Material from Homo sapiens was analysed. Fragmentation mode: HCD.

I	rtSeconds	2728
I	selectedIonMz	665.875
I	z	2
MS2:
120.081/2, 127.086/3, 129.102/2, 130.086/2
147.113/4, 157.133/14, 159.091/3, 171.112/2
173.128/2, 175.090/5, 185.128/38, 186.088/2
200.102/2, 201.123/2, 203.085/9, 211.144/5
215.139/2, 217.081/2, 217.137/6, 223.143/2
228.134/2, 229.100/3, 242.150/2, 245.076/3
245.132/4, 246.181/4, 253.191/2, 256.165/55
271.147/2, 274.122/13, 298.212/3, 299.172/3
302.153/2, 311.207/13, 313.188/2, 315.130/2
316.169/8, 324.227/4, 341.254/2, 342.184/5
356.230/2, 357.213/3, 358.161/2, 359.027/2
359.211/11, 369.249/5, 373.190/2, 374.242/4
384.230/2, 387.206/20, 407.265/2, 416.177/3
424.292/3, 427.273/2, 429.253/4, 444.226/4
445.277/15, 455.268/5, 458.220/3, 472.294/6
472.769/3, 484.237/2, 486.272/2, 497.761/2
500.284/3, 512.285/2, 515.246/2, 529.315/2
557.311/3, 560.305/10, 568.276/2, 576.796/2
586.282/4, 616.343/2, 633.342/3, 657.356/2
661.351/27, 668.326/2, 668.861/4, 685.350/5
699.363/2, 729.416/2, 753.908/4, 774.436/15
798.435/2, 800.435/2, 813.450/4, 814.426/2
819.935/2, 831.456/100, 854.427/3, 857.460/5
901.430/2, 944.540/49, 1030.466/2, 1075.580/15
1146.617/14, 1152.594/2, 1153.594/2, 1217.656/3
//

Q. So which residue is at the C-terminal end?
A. Lysine (K)

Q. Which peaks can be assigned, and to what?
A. 147.113 y1 +K, 246.181 y2 +V, 374.242 y3 +Q, 445.277 y4 +A, 560.305 y5 +D, 661.351 y6 +T, 774.436 y7 +L, 831.456 y8 +G, 944.540 y9 +L, 472.769 y9++, 1075.580 y10 +M, 1146.617 y11 +A, 1217.656 y12 +A, 185.128 b2 +LA, 256.165 b3 +A, 387.206 b4 +M, 557.311 b6 +LG, 129.102 y1-H2O, 130.086 y1-NH3, 356.230 y3-H2O, 357.213 y3-NH3, 813.450 y8-H2O, 814.426 y8-NH3, 157.133 a2, 359.211 a4, 529.315 a6, 657.356 precursor-NH3++, 171.112 int. LG, 175.090 int. AM-CO, 200.102 int. AQ, 203.085 int. AM, 215.139 int. LT, 217.081 int. TD, 217.137 int. ML-CO, 228.134 int. QV, 245.132 int. ML, 274.122 int. AAM, 299.172 int. AQV, 302.153 int. MLG, 315.130 int. DAQ, 316.169 int. AML, 373.190 int. AMLG, 416.177 int. TDAQ

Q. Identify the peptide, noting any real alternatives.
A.
* LAAMLGLTDAQVK 0.99

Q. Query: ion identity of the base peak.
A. The signal at m/z 831.456 corresponds to y8, namely the last 8 residues (GLTDAQVK), charge 1+.

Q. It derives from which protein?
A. H2.0-like homeobox protein (HLX, Q14774), residues 309 to 321.

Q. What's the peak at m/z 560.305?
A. The peak at m/z 560.305 is y5: the last 5 residues (DAQVK), charge 1+.

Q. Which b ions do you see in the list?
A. b2, b3, b4 and b6.